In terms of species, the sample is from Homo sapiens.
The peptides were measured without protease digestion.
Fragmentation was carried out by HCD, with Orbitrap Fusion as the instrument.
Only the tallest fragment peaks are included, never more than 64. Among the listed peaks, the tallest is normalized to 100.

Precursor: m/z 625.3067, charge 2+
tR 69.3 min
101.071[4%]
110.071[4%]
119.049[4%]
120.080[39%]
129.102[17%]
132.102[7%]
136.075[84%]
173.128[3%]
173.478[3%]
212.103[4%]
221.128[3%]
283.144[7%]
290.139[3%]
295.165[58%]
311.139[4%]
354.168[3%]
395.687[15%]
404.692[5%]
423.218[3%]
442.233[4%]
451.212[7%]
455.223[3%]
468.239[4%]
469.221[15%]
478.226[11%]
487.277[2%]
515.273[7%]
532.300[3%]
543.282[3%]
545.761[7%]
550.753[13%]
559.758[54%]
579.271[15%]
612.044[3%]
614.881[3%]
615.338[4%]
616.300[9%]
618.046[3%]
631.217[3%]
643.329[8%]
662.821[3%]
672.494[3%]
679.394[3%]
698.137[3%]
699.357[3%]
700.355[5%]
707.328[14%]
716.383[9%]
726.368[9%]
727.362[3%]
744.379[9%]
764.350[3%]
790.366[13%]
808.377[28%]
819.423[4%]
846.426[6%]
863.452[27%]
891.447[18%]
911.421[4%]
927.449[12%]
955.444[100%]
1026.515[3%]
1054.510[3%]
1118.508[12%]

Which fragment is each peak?
132.10 is y1, 295.17 is y2, 442.23 is y3, 543.28 is y4, 451.21 is b3, 579.27 is b4, 290.14 is b4++, 707.33 is b5, 354.17 is b5++, 808.38 is b6, 404.69 is b6++, 955.44 is b7, 478.23 is b7++, 1118.51 is b8, 559.76 is b8++, 515.27 is b4-CH4SO, 643.33 is b5-CH4SO, 744.38 is b6-CH4SO, 790.37 is b6-H2O, 395.69 is b6-H2O++, 891.45 is b7-CH4SO, 469.22 is b7-H2O++, 1054.51 is b8-CH4SO, 550.75 is b8-H2O++, 423.22 is a3, 927.45 is a7, 616.30 is parent-H2O++, 283.14 is FY-CO internal, 311.14 is FY internal, 101.07 is immonium Q, 120.08 is immonium F, 136.08 is immonium Y

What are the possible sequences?
RM[Oxidation]FQQTFYL
Match probability: 0.99

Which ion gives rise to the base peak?
The m/z 955.444 peak is b7, meaning the first 7 residues (RMFQQTF), charge 1+.

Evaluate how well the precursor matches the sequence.
The m/z calculates to 625.3053, so the error is +2.2 ppm.

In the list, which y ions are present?
y1, y2, y3 and y4.